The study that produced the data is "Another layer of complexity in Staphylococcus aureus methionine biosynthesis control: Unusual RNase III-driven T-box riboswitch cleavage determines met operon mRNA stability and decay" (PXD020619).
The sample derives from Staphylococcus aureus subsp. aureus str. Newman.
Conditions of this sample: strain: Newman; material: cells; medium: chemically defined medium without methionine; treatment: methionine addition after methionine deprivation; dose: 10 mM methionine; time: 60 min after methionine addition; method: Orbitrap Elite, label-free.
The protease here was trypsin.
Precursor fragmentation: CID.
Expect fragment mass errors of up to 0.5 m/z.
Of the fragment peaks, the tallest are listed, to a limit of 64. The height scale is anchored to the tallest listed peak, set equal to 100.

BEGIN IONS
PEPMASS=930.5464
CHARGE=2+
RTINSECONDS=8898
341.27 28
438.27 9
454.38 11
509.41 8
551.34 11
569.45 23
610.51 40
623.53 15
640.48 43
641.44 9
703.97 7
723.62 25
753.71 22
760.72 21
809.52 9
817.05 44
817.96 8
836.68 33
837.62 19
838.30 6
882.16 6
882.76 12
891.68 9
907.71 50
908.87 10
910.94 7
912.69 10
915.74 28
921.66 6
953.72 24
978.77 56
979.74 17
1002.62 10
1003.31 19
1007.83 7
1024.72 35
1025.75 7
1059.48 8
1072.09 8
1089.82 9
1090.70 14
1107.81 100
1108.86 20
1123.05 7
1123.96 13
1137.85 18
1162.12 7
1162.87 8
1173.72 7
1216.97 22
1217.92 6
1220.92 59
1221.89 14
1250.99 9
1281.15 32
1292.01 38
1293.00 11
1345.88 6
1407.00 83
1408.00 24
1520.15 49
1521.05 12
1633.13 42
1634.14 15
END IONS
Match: (+57.02)-AVLIDAIEAALITAYKK (70%)
Precursor neutral mass: 1859.078 Da
Peak labels:
* 509.41 = y4
* 610.51 = y5
* 723.62 = y6
* 836.68 = y7
* 907.71 = y8
* 978.77 = y9
* 1107.81 = y10
* 1220.92 = y11
* 1292.01 = y12
* 1407.00 = y13
* 703.97 = y13^2
* 1520.15 = y14
* 760.72 = y14^2
* 1633.13 = y15
* 817.05 = y15^2
* 341.27 = b3
* 454.38 = b4
* 569.45 = b5
* 640.48 = b6
* 753.71 = b7
* 882.76 = b8
* 953.72 = b9
* 1024.72 = b10
* 1137.85 = b11
* 1250.99 = b12
* 1089.82 = y10-18
* 1090.70 = y10-17
* 551.34 = b5-18
* 623.53 = b6-17
* 921.66 = p-18^2
* 641.44 = b6 isotope
* 837.62 = y7 isotope
* 908.87 = y8 isotope
* 979.74 = y9 isotope
* 1025.75 = b10 isotope
* 1108.86 = y10 isotope
* 1221.89 = y11 isotope
* 1293.00 = y12 isotope
* 1408.00 = y13 isotope
* 1521.05 = y14 isotope
* 1634.14 = y15 isotope